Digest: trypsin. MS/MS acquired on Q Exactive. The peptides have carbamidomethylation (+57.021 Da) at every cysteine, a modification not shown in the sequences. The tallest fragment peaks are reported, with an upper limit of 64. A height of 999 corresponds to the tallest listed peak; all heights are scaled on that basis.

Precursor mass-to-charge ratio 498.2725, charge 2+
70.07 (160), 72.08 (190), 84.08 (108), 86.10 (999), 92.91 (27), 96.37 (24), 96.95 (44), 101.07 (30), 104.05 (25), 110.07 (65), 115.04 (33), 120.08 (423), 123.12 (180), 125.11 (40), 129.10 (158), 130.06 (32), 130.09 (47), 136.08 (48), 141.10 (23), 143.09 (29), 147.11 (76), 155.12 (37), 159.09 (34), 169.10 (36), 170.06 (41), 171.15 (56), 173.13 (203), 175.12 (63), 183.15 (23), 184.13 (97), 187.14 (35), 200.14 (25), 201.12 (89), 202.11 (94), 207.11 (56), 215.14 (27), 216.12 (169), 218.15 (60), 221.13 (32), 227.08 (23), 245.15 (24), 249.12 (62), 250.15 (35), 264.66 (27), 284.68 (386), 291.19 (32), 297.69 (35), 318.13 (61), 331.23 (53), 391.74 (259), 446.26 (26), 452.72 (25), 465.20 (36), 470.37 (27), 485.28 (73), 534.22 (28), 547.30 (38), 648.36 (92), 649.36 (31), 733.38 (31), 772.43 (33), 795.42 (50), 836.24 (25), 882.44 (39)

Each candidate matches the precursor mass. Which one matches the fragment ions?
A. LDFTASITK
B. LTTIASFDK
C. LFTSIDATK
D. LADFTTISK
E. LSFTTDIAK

Option E, LSFTTDIAK. How many b and y ions match? 2 for A, 3 for B, 3 for C, 2 for D and 9 for E.

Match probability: 0.99
Identified fragments:
147.11,y1+
218.15,y2+
331.23,y3+
446.26,y4+
547.30,y5+
648.36,y6+
795.42,y7+
882.44,y8+
201.12,b2+
129.10,y1-H2O+
130.09,y1-NH3+
200.14,y2-H2O+
173.13,a2+
318.13,internal TTD
465.20,internal FTTD
84.08,immonium K-NH3
86.10,immonium L/I
120.08,immonium F